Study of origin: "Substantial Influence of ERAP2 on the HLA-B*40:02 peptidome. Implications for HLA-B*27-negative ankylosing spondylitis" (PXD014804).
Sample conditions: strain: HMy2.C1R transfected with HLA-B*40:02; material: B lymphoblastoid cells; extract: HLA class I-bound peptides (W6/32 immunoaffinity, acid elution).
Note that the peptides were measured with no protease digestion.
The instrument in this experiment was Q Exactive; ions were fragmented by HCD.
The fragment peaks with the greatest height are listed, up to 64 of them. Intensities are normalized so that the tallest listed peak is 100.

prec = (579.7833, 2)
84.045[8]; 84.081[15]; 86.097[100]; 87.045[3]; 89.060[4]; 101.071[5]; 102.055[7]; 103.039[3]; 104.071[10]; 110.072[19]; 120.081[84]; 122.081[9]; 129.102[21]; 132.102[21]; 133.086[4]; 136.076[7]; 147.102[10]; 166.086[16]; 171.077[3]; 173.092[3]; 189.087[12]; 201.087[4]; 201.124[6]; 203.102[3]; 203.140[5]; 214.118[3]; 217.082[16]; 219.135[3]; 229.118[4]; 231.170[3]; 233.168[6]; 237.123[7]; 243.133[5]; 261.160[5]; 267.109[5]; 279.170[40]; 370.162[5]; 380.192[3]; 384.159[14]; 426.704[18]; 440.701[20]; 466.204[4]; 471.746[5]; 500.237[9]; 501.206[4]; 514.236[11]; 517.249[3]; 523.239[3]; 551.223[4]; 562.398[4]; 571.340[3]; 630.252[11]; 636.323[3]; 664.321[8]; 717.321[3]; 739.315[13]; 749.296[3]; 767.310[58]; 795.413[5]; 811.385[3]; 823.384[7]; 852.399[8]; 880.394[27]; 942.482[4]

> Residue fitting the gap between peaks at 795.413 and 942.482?
The distance between the peaks is 147.069, which fits the residue mass of phenylalanine (F), 147.068.

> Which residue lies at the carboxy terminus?
L/I (leucine or isoleucine).

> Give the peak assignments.
y1 132.10
y2 279.17
y6 795.41
y7 942.48
y7++ 471.75
b2 217.08
b4 501.21
b5 630.25
b6 767.31
b6++ 384.16
b7 880.39
b7++ 440.70
b8++ 514.24
y2-H2O 261.16
b6-H2O 749.30
a2 189.09
a6 739.32
a7 852.40
internal-HE 267.11
internal-EHI 380.19
internal-HEHI 517.25
immonium E-H2O 84.05
immonium L/I 86.10
immonium E 102.06
immonium H 110.07
immonium F 120.08

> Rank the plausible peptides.
SEFHEHIFL
Certainty: 0.99
Alternative assignments: none

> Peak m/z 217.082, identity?
The annotation at m/z 217.082 is b2, which stands for the first 2 residues (SE), charge 1+.

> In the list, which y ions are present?
y1, y2, y6 and y7.

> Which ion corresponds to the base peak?
The signal at m/z 86.097 is annotated immonium L/I: the immonium ion of leucine or isoleucine.

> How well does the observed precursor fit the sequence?
Theoretical m/z = 579.7826, thus error = +1.3 ppm.